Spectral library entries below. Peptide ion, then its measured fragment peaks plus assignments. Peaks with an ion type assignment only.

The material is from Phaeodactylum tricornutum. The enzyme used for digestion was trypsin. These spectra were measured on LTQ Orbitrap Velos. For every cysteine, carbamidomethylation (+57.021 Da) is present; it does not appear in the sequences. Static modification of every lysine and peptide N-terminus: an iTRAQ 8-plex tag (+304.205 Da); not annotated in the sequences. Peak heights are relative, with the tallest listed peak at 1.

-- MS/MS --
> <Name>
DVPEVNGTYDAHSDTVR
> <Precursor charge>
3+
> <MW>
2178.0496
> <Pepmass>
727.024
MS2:
110.071  0.187 H immonium;
136.076  0.252 Y immonium;
172.071  0.044 int(NG);
175.119  0.178 y1;
199.108  0.068 int(PE-CO);
209.104  0.028 int(AH);
214.119  0.034 int(VN);
227.103  0.230 int(PE);
271.141  0.021 int(VNG);
274.187  0.047 y2;
279.097  0.028 int(YD);
305.210  0.039 tag ion;
326.171  0.076 int(VPE);
348.673  0.021 y6-H2O^2;
357.680  0.225 y6^2;
375.235  0.221 y3;
384.192  0.029 y7-H2O^2;
393.198  0.120 y7^2;
420.236  0.624 b1;
440.215  0.076 int(PEVN);
450.713  0.092 y8^2;
490.263  0.090 y4;
491.310  0.111 a2;
519.305  1.000 b2;
532.245  0.113 y9^2;
577.294  0.402 y5;
582.772  0.060 y10^2;
602.276  0.021 y11-H2O^2;
611.280  0.087 y11^2;
616.354  0.035 b3;
659.787  0.033 y12-NH3^2;
668.301  0.056 y12^2;
709.325  0.046 y13-NH3^2;
714.354  0.330 y6;
717.404  0.069 a4;
717.828  0.038 y13^2;
721.020  0.070 p-H2O^3;
721.353  0.165 p-NH3^3;
745.400  0.753 b4;
785.388  0.375 y7;
816.477  0.045 a5;
821.869  0.023 y15-H2O^2;
822.367  0.041 y15-NH3^2;
830.882  0.096 y15^2;
844.469  0.250 b5;
900.416  0.355 y8;
958.511  0.090 b6;
1015.536  0.078 b7;
1063.480  0.362 y9;
1088.583  0.022 a8;
1098.559  0.034 b8-H2O;
1099.558  0.034 b8-NH3;
1116.586  0.053 b8;
1164.529  0.094 y10;
1203.537  0.038 y11-H2O;
1221.547  0.193 y11;
1318.576  0.060 y12-NH3;
1335.590  0.241 y12;
1394.677  0.043 b10;
1465.700  0.044 b11
Certainty: 99%

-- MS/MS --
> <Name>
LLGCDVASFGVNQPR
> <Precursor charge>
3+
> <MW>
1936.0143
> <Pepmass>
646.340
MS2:
101.072  0.046 Q immonium;
157.097  0.125 int(GV);
175.119  0.206 y1;
272.172  0.171 y2;
305.209  0.229 tag ion;
333.086  0.143 int(GCD);
400.233  0.059 y3;
418.293  0.596 b1;
446.168  0.114 int(LGCD);
514.274  0.209 y4;
531.377  0.483 b2;
588.399  0.148 b3;
613.343  0.125 y5;
670.363  0.784 y6;
748.422  0.080 b4;
817.422  0.429 y7;
863.455  1.000 b5;
904.460  0.665 y8;
957.472  0.052 y9-H2O;
958.486  0.063 y9-NH3;
962.527  0.200 b6;
975.499  0.580 y9;
1033.559  0.167 b7;
1102.579  0.186 b8-H2O;
1120.584  0.072 b8
Certainty: 99%

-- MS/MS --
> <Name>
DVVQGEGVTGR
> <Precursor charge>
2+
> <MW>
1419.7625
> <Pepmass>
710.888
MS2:
101.071  0.026 Q immonium;
112.087  0.071 R-NH3 immonium;
175.119  0.246 y1;
215.115  0.072 y2-NH3;
232.141  0.081 y2;
244.092  0.032 int(GEG);
258.145  0.034 int(GVT);
315.130  0.029 int(QGE);
315.165  0.033 int(GVTG);
316.161  0.168 y3-NH3;
333.189  0.060 y3;
420.236  1.000 b1;
432.255  0.027 y4;
472.254  0.028 y5-NH3;
489.278  0.323 y5;
491.310  0.101 a2;
519.304  0.303 b2;
590.383  0.033 a3;
618.374  0.193 b3;
658.312  0.036 y7-NH3;
675.340  0.196 y7;
701.882  0.026 p-H2O^2;
746.432  0.092 b4;
785.388  0.034 y8-H2O;
786.374  0.086 y8-NH3;
803.393  0.184 y8;
902.469  0.271 y9;
932.501  0.058 b6;
989.517  0.087 b7;
1001.536  0.374 y10
Certainty: 99%

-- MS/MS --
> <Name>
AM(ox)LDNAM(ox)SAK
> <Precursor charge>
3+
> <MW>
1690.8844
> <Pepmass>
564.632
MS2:
296.193  0.053 y3-H2O^2;
305.210  0.380 tag ion;
343.159  0.075 int(LDN);
346.714  0.077 y4-CH4SO^2;
369.707  0.058 y4-H2O^2;
376.247  0.633 b1;
378.715  0.074 y4^2;
451.316  0.964 y1;
459.283  0.058 b2-CH4SO;
522.353  0.614 y2;
523.283  0.636 b2;
591.373  0.122 y3-H2O;
608.376  0.083 a3;
609.385  1.000 y3;
687.396  0.148 b4-CH4SO;
692.423  0.230 y4-CH4SO;
738.403  0.055 y4-H2O;
751.392  0.271 b4;
756.419  0.255 y4;
801.436  0.163 b5-CH4SO;
865.437  0.449 b5;
908.477  0.054 a6;
918.463  0.072 b6-H2O;
919.442  0.047 b6-NH3;
936.474  0.471 b6
Certainty: 99%